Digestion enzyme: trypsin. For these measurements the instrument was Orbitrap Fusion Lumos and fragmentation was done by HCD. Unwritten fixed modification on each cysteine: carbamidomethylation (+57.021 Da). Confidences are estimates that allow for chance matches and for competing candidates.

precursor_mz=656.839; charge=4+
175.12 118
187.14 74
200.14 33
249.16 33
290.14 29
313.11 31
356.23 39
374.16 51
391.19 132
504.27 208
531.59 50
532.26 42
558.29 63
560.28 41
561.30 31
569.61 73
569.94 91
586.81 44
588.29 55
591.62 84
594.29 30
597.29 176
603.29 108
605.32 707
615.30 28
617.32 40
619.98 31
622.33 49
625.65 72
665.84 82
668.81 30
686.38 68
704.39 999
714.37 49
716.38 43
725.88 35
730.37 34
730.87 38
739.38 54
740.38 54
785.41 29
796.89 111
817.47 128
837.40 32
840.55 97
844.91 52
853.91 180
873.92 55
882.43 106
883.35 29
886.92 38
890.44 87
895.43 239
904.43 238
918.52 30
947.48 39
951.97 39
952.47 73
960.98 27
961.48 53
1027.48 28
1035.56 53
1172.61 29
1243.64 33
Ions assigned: 175.12 -> y1, 290.14 -> y2, 391.19 -> y3, 504.27 -> y4, 605.32 -> y5, 704.39 -> y6, 817.47 -> y7, 918.52 -> y8, 356.23 -> b3, 558.29 -> b5, 615.30 -> b6, 714.37 -> b7, 785.41 -> b8, 1035.56 -> b10, 1172.61 -> b11, 586.81 -> b11++, 1243.64 -> b12, 622.33 -> b12++, 665.84 -> b13++, 739.38 -> b14++, 796.89 -> b15++, 531.59 -> b15+++, 853.91 -> b16++, 569.61 -> b16+++, 904.43 -> b17++, 603.29 -> b17+++, 960.98 -> b18++, 374.16 -> y3-NH3, 588.29 -> y5-NH3, 686.38 -> y6-H2O, 947.48 -> y17-NH3++, 730.37 -> b14-H2O++, 730.87 -> b14-NH3++, 844.91 -> b16-H2O++, 895.43 -> b17-H2O++, 951.97 -> b18-H2O++, 952.47 -> b18-NH3++, 569.94 -> b16+++ isotope, 961.48 -> b18++ isotope
What it could be:
- KQVSDGVAHIHASFN(deam)NTIVTITDR (good)
- KQVSDGVAHIHASFNN(deam)TIVTITDR (speculative)
PTMs: deamidation on N15
Elemental formula: C113H182N34O38
Monoisotopic mass: 2623.3354 Da
Matched intensity: 77%
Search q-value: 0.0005
Observed mass: 2623.327 Da
Order taken from the database: K1-V3, S4-D5, H9-I10